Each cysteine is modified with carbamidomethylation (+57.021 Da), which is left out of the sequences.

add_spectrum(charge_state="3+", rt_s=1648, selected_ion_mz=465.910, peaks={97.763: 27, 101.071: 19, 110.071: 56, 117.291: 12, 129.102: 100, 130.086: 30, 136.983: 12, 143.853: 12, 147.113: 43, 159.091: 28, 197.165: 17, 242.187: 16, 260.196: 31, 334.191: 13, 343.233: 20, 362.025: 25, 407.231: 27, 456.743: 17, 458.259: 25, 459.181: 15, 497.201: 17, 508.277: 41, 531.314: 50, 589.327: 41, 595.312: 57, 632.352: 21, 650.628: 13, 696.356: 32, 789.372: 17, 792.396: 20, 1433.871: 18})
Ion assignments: 147.113: y1 +K | 260.196: y2 +I | 407.231: y3 +M(ox) | 508.277: y4 +T | 595.312: y5 +S | 696.356: y6 +T | 242.187: b2 +KL | 343.233: b3 +T | 458.259: b4 +D | 129.102: y1-H2O | 130.086: y1-NH3 | 531.314: y5-CH4SO | 459.181: int. TDNQ | 101.071: immonium Q
ID: KLTDNQTSTM(ox)IK
How sure: 0.99
PTMs: oxidation on M10 | Calculated monoisotopic mass: 1394.7075 Da | Explained intensity: 58% | Measured neutral mass: 1394.708 Da

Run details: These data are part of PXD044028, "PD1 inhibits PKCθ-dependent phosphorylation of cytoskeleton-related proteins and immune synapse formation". The biological material was derived from Homo sapiens. Recorded for this sample: material: primary CD4 T cells; extract: anti-PKCθ immunoprecipitation. Proteolytic enzyme: trypsin.